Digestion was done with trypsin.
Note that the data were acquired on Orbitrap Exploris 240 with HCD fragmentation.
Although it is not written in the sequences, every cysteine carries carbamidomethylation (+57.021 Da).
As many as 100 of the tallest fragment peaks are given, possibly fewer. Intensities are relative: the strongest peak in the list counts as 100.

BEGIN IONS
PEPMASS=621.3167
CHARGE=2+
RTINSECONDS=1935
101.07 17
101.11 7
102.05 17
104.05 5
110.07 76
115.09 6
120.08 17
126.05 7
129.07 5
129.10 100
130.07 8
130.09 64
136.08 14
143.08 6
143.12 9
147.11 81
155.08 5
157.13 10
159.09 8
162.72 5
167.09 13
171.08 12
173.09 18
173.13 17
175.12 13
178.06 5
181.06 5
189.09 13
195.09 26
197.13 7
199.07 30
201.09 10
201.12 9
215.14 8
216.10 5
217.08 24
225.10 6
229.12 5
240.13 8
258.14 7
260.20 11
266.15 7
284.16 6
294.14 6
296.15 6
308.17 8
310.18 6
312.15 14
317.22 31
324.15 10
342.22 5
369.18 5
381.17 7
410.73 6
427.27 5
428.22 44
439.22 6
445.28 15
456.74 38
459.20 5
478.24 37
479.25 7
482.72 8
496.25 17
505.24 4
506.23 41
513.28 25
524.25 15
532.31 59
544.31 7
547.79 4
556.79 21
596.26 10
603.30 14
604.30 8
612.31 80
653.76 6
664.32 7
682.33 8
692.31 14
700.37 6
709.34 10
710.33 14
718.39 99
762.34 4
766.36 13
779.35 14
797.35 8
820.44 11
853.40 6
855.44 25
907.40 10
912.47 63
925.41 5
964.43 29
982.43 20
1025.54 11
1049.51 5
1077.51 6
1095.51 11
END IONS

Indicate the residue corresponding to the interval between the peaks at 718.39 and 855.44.
For a gap of 137.05, the match is histidine (H), with residue mass 137.06.

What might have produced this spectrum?
#1 ESLGHWSQGLK [high]

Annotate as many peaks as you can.
101.07,Imm-Q
101.11,Imm-K
102.05,a(1)
110.07,Imm-H
129.10,y(1)-H2O
130.09,y(1)-NH3
147.11,y(1)
159.09,Imm-W
167.09,internal GH-CO
173.13,internal SL-CO
189.09,a(2)
195.09,internal GH
199.07,b(2)-H2O
201.12,internal SL
216.10,internal SQ
217.08,b(2)
258.14,y(5)-NH3++
260.20,y(2)
296.15,internal HW-CO
308.17,internal LGH
312.15,b(3)-H2O
317.22,y(3)
324.15,internal HW
369.18,b(4)-H2O
381.17,internal GHW
427.27,y(4)-H2O
428.22,y(7)++
445.28,y(4)
456.74,y(8)++
482.72,b(9)-H2O++
496.25,a(5)
506.23,b(5)-H2O
513.28,y(9)++
524.25,b(5)
532.31,y(5)
547.79,y(10)-H2O++
556.79,y(10)++
612.31,parent-H2O++
682.33,a(6)
692.31,b(6)-H2O
700.37,y(6)-H2O
710.33,b(6)
718.39,y(6)
779.35,b(7)-H2O
797.35,b(7)
855.44,y(7)
907.40,b(8)-H2O
912.47,y(8)
925.41,b(8)
964.43,b(9)-H2O
982.43,b(9)
1025.54,y(9)
1077.51,b(10)-H2O
1095.51,b(10)

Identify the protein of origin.
Aprataxin (APTX, Q7Z2E3), residues 176 to 186.